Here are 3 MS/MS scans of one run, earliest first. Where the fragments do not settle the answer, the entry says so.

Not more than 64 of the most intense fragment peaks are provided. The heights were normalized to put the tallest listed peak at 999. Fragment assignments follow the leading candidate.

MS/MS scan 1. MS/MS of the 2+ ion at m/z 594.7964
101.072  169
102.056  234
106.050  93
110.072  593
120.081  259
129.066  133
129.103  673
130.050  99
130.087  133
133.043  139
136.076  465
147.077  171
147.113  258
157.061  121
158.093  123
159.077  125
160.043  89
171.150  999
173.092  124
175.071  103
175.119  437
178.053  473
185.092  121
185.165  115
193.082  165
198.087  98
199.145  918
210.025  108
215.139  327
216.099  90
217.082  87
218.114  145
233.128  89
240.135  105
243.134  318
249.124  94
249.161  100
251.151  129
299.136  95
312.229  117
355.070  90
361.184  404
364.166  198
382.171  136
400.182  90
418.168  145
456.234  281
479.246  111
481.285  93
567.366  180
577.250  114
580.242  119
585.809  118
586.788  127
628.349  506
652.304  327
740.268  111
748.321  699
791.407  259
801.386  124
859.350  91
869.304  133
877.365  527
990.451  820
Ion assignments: E immonium 102.056; y(1)-NH3 158.093; a(2) 171.150; y(1) 175.119; b(2) 199.145; b(3) 312.229; y(2) 361.184; y(6) 748.321; y(7)-H2O 859.350; y(7) 877.365; y(8) 990.451
Rank 1: VVLEGNTDE(cam)R
Confidence: 75%
Also possible: anything else (25%)
Neutral mass: 1187.578 Da

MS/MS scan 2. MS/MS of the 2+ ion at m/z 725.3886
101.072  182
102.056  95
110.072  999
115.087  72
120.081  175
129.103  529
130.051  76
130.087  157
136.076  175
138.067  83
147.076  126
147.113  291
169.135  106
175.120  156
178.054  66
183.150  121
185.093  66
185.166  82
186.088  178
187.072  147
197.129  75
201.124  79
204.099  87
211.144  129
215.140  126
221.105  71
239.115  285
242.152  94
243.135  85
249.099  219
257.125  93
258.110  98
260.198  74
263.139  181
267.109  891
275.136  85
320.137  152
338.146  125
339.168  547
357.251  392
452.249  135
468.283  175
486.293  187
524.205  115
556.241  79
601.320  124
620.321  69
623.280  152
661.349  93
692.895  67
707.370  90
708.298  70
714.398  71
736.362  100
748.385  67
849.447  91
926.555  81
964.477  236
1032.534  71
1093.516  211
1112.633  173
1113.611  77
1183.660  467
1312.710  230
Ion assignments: no assignments
Rank 1: no confident match
Neutral mass: 1448.763 Da

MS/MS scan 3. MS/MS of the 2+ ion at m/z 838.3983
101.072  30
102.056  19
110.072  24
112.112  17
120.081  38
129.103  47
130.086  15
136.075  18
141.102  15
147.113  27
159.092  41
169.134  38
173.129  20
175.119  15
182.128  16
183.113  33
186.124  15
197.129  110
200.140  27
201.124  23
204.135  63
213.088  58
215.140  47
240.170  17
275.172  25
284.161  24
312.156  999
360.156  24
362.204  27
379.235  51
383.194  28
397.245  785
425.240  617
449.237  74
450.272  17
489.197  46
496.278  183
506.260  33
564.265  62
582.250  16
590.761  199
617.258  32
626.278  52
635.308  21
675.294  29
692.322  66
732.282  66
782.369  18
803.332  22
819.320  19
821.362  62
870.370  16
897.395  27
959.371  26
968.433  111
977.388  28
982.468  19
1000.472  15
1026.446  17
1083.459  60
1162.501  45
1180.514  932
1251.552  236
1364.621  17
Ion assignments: Q immonium 101.072; E immonium 102.056; a(1) 112.112; F immonium 120.081; y(1)-H2O 129.103; y(1)-NH3 130.086; y(1) 147.113; a(2) 169.134; y(2)-H2O 186.124; b(2) 197.129; y(2) 204.135; PD internal 213.088; y(3) 275.172; a(3) 284.161; b(3) 312.156; PDF internal 360.156; y(4) 362.204; a(4) 397.245; b(4) 425.240; y(5) 449.237; PDFE internal 489.197; b(5) 496.278; y(6) 564.265; y(11)-NH3²⁺ 582.250; y(11)²⁺ 590.761; PDFEQ internal 617.258; y(12)²⁺ 626.278; y(7)-NH3 675.294; y(7) 692.322; PDFEQD internal 732.282; y(8) 821.362; y(9) 968.433; y(10) 1083.459; y(11)-H2O 1162.501; y(11) 1180.514; y(12) 1251.552
Rank 1: (+26)-LGDIAPDFEQDSSAGK
Confidence: 90%
Also possible: none close
Intensity explained: 89% | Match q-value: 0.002 | Neutral mass: 1674.782 Da

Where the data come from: The protease here was trypsin. Instrument: Q Exactive; fragmentation: HCD.